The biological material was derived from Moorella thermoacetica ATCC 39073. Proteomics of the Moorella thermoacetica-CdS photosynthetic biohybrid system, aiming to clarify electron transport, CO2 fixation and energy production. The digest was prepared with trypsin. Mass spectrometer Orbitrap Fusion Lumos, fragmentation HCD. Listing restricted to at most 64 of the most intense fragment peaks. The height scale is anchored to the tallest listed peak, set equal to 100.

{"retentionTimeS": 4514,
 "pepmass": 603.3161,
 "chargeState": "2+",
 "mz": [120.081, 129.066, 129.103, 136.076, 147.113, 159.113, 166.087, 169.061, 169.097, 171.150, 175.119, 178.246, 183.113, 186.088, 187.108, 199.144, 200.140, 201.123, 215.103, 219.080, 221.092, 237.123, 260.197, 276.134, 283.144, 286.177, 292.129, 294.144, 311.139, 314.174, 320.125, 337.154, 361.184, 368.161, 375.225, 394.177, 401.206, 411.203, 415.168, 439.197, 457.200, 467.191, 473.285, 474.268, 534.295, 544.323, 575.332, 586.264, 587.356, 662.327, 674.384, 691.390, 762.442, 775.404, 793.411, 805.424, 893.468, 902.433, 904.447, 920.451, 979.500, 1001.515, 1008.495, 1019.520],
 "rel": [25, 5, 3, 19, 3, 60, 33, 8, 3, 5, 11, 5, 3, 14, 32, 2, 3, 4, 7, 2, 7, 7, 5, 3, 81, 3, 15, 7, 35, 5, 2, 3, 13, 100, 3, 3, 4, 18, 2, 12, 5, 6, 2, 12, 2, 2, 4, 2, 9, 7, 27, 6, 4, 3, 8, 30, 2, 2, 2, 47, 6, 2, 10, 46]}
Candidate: SVVDMSLLGER
P(correct): 99%
Close rivals: -
Elemental formula: C50H88N14O18S
Mass error: +4.5 ppm
Share of listed intensity explained: 37%
Measured neutral mass: 1204.618 Da
Order not fixed by the main ion series: S1-V2, G9-E10
Ion assignments: a2 = 159.113; y8 = 920.451; y9 = 1019.520; b2 = 187.108; y7 = 805.424; y6 = 674.384; y3 = 361.184; y4 = 474.268; y1 = 175.119; y5 = 587.356; internal VVD = 314.174; b4 = 401.206; b3 = 286.177; b2-H2O = 169.097; y9-H2O = 1001.515; y8-H2O = 902.433